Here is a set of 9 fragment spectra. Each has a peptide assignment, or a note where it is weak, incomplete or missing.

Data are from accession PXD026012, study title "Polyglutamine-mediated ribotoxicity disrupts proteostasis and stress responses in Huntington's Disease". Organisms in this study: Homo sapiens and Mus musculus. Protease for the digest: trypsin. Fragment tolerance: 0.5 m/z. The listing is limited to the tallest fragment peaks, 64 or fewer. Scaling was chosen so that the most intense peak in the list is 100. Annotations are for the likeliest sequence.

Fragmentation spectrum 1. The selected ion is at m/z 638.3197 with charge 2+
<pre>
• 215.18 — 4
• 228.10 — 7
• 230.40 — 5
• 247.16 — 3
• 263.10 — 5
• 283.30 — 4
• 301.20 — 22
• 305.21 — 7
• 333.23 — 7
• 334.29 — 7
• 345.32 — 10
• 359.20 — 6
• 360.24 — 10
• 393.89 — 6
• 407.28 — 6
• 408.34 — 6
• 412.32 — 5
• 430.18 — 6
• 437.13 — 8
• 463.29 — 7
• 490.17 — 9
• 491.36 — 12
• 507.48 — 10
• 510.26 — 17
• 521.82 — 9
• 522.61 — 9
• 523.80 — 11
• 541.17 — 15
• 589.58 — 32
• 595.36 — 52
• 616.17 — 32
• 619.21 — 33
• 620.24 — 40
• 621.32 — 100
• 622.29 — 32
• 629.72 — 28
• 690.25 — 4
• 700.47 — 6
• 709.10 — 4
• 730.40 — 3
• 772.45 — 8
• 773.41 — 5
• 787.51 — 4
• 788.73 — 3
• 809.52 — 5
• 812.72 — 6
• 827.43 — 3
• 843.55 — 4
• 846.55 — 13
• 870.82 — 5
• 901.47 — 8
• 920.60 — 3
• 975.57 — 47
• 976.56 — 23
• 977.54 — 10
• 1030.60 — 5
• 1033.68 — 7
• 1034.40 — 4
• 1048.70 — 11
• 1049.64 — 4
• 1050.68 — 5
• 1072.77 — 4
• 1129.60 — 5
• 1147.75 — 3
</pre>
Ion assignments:
301.20  y3+ +PGK
430.18  y4+ +E
616.17  y6+ +GE
772.45  y7+ +R
901.47  y8+ +E
1048.70  y9+ +F
228.10  b2+ +(cam)-VA
846.55  b7+
975.57  b8+ +E
1072.77  b9+ +P
1129.60  b10+ +G
283.30  y3-H2O+
412.32  y4-H2O+
1030.60  y9-H2O+
700.47  b6-NH3+
629.72  precursor-H2O++
976.56  b8+ M+1
1049.64  y9+ M+1
Rank 1: (cam)-VAFERGEEPGK
Assignment confidence: more likely than not
Observed mass: 1274.625 Da

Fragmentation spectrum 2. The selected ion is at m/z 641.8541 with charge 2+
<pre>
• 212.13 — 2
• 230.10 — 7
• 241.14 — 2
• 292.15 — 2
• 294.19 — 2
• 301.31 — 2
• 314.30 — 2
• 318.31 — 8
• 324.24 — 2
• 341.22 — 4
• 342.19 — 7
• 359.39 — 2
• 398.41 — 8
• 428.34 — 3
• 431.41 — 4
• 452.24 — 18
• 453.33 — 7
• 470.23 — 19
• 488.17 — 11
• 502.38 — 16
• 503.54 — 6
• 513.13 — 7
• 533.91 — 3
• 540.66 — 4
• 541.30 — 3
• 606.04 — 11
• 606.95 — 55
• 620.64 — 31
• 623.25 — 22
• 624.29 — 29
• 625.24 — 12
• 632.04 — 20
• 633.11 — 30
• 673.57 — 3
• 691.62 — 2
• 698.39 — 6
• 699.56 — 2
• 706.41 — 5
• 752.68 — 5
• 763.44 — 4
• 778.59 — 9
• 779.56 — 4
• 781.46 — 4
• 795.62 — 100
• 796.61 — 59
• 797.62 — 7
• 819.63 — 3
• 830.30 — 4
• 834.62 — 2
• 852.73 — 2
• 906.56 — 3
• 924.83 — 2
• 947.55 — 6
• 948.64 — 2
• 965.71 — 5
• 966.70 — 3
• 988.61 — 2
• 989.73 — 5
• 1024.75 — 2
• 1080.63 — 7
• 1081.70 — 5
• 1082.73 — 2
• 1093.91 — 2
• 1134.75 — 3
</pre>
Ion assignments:
318.31  y2+ +K(carb)K
431.41  y3+ +L
502.38  y4+ +A
698.39  y6+ +PV
795.62  y7+ +P
398.41  y7++
488.17  b4+
781.46  b7+ +PPV
965.71  b9+ +AL
778.59  y7-NH3+
906.56  y8-NH3+
241.14  b2-H2O+
342.19  b3-H2O+
470.23  b4-H2O+
763.44  b7-H2O+
947.55  b9-H2O+
633.11  precursor-H2O++
503.54  y4+ M+1
699.56  y6+ M+1
779.56  y7-NH3+ M+1
796.61  y7+ M+1
966.70  b9+ M+1
Rank 1: EETQPPVALK(carb)K
Assignment confidence: highly likely
Other candidates: EETQPPVALKK(carb) (less likely)
Elemental formula: C56H95N15O19
Observed mass: 1281.694 Da

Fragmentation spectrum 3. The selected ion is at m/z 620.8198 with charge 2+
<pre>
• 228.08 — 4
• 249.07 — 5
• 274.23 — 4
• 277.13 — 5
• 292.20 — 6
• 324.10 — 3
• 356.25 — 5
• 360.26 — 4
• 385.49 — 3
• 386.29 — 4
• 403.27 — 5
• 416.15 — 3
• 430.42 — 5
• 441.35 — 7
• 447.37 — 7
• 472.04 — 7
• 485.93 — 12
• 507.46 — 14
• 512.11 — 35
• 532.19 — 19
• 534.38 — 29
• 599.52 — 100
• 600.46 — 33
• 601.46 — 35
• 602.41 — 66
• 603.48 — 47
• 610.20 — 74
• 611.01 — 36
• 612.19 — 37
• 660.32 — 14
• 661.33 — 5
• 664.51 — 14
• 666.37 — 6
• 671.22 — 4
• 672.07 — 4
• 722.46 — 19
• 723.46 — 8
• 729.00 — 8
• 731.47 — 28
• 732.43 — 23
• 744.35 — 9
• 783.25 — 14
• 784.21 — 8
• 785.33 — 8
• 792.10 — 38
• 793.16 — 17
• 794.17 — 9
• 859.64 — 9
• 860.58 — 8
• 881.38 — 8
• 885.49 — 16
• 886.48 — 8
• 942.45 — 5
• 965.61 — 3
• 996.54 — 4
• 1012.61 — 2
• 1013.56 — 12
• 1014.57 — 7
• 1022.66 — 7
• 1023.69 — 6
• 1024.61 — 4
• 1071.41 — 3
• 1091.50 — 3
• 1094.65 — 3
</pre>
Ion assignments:
447.37  y3+ +K(carb)EK
722.46  y5+ +FQ
885.49  y6+ +Y
1013.56  y7+ +Q
507.46  y7++
228.08  b2+ +LN
356.25  b3+ +Q
666.37  b5+ +YF
965.61  b7+ +QK(carb)
1094.65  b8+ +E
430.42  y3-NH3+
996.54  y7-NH3+
612.19  precursor-H2O++
723.46  y5+ M+1
886.48  y6+ M+1
1014.57  y7+ M+1
Rank 1: LNQYFQK(carb)EK
Assignment confidence: less likely
Observed mass: 1239.625 Da

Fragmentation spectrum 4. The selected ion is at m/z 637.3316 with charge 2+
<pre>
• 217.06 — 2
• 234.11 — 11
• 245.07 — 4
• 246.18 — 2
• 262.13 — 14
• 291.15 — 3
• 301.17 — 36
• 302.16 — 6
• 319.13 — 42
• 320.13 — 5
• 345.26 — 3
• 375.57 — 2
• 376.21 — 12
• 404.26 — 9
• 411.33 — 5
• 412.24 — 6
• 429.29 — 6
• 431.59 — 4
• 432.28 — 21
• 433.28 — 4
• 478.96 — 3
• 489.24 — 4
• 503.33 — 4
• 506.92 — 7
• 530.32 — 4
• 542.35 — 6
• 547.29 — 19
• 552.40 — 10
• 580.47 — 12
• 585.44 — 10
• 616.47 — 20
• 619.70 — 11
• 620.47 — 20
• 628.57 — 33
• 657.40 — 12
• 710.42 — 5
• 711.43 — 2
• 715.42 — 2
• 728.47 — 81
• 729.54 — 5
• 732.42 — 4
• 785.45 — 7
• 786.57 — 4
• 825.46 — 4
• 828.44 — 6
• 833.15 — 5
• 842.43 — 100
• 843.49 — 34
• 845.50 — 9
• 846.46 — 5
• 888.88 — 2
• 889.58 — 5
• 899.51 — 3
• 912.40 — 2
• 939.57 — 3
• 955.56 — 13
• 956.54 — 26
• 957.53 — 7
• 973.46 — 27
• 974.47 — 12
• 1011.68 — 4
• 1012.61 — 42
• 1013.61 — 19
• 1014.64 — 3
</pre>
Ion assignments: nothing assigned
Rank 1: not identified
Observed mass: 1272.649 Da

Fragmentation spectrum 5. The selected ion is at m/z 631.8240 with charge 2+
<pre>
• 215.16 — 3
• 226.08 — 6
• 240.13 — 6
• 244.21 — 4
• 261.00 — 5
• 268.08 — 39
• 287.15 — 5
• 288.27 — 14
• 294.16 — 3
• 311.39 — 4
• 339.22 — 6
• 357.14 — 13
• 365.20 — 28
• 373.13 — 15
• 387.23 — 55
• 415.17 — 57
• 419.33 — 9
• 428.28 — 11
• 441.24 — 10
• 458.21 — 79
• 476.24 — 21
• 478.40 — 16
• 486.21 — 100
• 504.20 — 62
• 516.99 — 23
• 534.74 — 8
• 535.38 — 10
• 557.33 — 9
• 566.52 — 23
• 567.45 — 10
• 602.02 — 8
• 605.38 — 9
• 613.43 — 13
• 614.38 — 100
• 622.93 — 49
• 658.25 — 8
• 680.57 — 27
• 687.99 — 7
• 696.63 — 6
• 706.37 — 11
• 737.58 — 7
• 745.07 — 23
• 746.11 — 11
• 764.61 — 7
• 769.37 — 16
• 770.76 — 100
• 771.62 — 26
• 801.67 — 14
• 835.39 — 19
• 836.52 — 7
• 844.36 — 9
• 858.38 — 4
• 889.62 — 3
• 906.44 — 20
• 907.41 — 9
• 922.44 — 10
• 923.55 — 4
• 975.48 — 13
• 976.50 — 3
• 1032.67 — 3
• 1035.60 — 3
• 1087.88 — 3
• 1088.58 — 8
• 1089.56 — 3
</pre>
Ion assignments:
288.27  y2+ +LR
419.33  y3+ +M
476.24  y4+ +G
605.38  y5+ +E
706.37  y6+ +T
835.39  y7+ +E
906.44  y8+ +A
244.21  b2+ +(carb)-SI
357.14  b3+ +L
428.28  b4+ +A
557.33  b5+ +E
658.25  b6+ +T
844.36  b8+ +EG
975.48  b9+ +M
1088.58  b10+ +L
458.21  y4-H2O+
294.16  y5-H2O++
226.08  b2-H2O+
339.22  b3-H2O+
769.37  b7-H2O+
622.93  precursor-H2O++
836.52  y7+ M+1
907.41  y8+ M+1
976.50  b9+ M+1
1089.56  b10+ M+1
Rank 1: (carb)-SILAETEGMLR
Assignment confidence: more likely than not
Observed mass: 1261.633 Da

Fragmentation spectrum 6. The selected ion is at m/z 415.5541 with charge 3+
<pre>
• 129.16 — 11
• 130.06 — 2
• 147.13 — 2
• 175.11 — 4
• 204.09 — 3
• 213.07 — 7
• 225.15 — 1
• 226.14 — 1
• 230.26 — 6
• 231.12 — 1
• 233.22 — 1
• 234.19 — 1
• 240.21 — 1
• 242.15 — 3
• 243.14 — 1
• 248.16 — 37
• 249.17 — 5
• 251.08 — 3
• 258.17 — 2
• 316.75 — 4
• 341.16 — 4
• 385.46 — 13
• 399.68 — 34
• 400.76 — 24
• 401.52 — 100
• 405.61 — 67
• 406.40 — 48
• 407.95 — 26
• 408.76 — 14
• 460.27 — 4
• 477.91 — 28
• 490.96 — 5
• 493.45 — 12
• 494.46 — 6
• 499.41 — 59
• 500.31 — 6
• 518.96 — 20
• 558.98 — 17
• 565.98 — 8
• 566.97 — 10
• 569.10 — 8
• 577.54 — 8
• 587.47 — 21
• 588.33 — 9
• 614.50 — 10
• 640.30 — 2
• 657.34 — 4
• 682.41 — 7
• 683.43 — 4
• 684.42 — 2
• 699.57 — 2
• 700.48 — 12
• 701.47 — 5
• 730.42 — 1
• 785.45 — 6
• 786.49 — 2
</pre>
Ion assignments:
147.13  y1+ +K
248.16  y2+ +T
460.27  y4+ +PD
558.98  y9++
587.47  y10++ +G
129.16  b2+ +AG
657.34  b6+
785.45  b7+ +K
499.41  b9++ +PD
399.68  y7-H2O++
786.49  b7+ M+1
Rank 1: AGEK(carb)VEKPDTK
Assignment confidence: highly likely
Elemental formula: C52H89N15O20
Observed mass: 1243.640 Da

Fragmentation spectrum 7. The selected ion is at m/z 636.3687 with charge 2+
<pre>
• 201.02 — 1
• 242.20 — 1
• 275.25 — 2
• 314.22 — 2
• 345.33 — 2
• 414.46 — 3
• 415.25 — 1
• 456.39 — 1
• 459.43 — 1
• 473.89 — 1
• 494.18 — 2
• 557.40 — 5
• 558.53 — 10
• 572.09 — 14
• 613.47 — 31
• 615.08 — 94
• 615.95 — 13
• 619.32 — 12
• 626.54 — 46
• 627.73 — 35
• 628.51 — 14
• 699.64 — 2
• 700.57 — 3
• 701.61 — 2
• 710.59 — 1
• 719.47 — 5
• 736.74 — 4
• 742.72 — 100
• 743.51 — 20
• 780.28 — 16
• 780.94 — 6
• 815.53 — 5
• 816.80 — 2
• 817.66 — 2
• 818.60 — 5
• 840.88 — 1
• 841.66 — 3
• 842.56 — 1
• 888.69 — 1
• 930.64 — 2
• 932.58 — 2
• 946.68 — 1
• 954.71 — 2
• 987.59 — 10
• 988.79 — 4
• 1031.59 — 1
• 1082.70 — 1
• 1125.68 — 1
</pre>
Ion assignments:
700.57  y6+
815.53  y7+ +D
987.59  y9+ +GD
494.18  y9++
558.53  y10++ +K
572.09  b5+
314.22  a3+
701.61  y6+ M+1
988.79  y9+ M+1
Rank 1: (carb)-LKGDDLQAIKK
Assignment confidence: about even
Observed mass: 1270.723 Da

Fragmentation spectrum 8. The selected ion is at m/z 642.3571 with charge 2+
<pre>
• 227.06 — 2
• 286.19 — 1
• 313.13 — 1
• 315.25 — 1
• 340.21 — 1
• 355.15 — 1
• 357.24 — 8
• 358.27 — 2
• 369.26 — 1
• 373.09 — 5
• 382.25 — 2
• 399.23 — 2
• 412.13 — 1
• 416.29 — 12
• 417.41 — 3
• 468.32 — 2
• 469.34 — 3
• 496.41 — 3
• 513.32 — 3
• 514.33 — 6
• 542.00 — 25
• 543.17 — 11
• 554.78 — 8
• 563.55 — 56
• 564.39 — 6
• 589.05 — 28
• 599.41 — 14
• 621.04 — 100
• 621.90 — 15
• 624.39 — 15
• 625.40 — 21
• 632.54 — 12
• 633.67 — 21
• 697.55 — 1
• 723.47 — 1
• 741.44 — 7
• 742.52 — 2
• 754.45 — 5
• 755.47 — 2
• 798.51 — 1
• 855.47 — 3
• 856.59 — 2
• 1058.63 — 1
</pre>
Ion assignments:
563.55  y11++
514.33  b7+
741.44  b9+ +KV
496.41  b7-H2O+
624.39  b8-H2O+ or y5-H2O+
625.40  b8-NH3+ or y5-NH3+
633.67  precursor-H2O++
742.52  b9+ M+1
Rank 1: SAPGGGSKVPQKK(carb)
Assignment confidence: less likely
Other candidates: SAPGGGSKVPQK(carb)K (less likely)
Observed mass: 1282.700 Da

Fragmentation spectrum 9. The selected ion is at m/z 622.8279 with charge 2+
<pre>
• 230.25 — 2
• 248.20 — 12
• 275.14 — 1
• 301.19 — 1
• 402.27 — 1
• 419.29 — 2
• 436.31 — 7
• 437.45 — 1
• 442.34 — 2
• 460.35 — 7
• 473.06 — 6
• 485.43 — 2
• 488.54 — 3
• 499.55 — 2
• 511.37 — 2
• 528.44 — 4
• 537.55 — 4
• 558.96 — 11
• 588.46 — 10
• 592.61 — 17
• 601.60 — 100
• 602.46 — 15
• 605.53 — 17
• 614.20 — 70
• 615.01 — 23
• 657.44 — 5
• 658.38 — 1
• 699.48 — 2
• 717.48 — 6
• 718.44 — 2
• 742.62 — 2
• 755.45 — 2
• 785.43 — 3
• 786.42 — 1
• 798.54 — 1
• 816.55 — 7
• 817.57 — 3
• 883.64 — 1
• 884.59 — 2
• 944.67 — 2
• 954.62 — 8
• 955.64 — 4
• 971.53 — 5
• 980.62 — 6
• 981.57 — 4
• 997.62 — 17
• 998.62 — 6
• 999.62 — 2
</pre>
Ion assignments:
248.20  y2+ +TK
460.35  y4+ +PD
588.46  y5+ +K
717.48  y6+ +E
816.55  y7+ +V
473.06  y8++ +K
537.55  y9++ +E
301.19  b3+ +(carb)-AGE
528.44  b5+ +KV
657.44  b6+ +E
785.43  b7+ +K
997.62  b9+ +PD
230.25  y2-H2O+
699.48  y6-H2O+
511.37  b5-NH3+
980.62  b9-NH3+
614.20  precursor-H2O++
658.38  b6+ M+1
718.44  y6+ M+1
786.42  b7+ M+1
817.57  y7+ M+1
981.57  b9-NH3+ M+1
998.62  b9+ M+1
Rank 1: (carb)-AGEKVEKPDTK
Assignment confidence: more likely than not
Observed mass: 1243.641 Da